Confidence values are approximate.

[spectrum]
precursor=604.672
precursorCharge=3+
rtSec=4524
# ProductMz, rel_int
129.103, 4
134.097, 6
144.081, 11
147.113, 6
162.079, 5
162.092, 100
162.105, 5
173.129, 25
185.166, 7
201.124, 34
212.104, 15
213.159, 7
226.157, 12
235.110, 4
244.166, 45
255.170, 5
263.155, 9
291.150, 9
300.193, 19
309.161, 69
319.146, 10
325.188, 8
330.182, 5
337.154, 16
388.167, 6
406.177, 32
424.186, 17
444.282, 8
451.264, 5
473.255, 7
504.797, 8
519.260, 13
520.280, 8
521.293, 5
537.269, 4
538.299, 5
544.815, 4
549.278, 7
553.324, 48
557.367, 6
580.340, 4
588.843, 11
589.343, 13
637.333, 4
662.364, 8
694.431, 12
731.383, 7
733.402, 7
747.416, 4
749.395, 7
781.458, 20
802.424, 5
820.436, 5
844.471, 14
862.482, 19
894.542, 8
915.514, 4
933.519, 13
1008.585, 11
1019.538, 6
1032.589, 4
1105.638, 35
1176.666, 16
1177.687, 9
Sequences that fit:
- [+42.0106]-FFSLVAPNLSHISLPK [strong]
Formula: C87H134N20O22 | Calculated mass: 1810.9982 Da | Explained intensity: 77% | Bonds covered: 13 of 15 | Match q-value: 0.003 | Protein match: Uncharacterized protein (FUG_LOCUS542114, A0A4U9F9U9) | Protein positions: 95-110 | Order taken from the database: F1-F2, S13-L14
Assigned peaks:
y1-H2O: 129.103
y1: 147.113
a1: 162.092
internal SL-CO: 173.129
internal LV-CO: 185.166
internal SL: 201.124
internal PN: 212.104
internal LV: 213.159
y2-H2O: 226.157
internal FS: 235.110
y2: 244.166
internal SLV: 300.193
a2: 309.161
b2-H2O: 319.146
internal PNL: 325.188
b2: 337.154
b3-H2O: 406.177
b3: 424.186
y4: 444.282
internal LSHI: 451.264
y9^2+: 504.797
b4-H2O: 519.260
b4: 537.269
y10-NH3^2+: 544.815
internal PNLSH: 549.278
y10^2+: 553.324
y5: 557.367
y11^2+: 588.843
y11^2+ isotope: 589.343
internal PNLSHI: 662.364
y6: 694.431
y7: 781.458
y8: 894.542
y9: 1008.585
y10: 1105.638
y11: 1176.666

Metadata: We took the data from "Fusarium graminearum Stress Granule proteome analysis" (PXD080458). In terms of species, the sample is from Fusarium graminearum. Digested with trypsin. Instrument | Q Exactive.